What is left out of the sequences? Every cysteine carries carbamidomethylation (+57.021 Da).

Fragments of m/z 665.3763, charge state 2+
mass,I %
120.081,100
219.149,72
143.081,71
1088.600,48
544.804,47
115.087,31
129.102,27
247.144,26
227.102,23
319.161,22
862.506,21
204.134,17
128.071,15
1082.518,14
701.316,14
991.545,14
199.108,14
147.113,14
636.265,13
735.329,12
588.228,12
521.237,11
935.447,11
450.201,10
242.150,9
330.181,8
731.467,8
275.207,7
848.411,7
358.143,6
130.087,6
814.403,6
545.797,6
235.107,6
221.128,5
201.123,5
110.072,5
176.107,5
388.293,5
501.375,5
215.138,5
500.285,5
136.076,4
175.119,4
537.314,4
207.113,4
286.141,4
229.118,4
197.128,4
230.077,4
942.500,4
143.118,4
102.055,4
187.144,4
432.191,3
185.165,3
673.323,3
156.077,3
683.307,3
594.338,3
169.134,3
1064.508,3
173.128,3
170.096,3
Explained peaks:
  102.06 imm. E
  115.09 a1+
  129.10 y1-H2O+
  130.09 y1-NH3+
  143.08 b1+
  147.11 y1+
  242.15 b2+
  275.21 y2+
  358.14 internal PEM
  388.29 y3+
  501.38 y4+
  544.80 y9++
  594.34 y10++
  701.32 internal PEMTEI
  731.47 y6+
  862.51 y7+
  991.55 y8+
  1088.60 y9+
Rank 1: [+43.0058]-VVPEMTEILKK (prob. 99%)
PTMs: carbamylation on the N-terminus | Elemental formula: C59H104N14O18S | Calculated mass: 1328.7374 Da | Precursor mass error: +0.5 ppm | Bonds covered: 9 of 10 | Observed mass: 1328.738 Da

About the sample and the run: Organism: Homo sapiens. Recorded for this sample: material: liver tissue; method: LC-MS/MS, Q Exactive HF. Digestion: trypsin. Ions fragmented via HCD.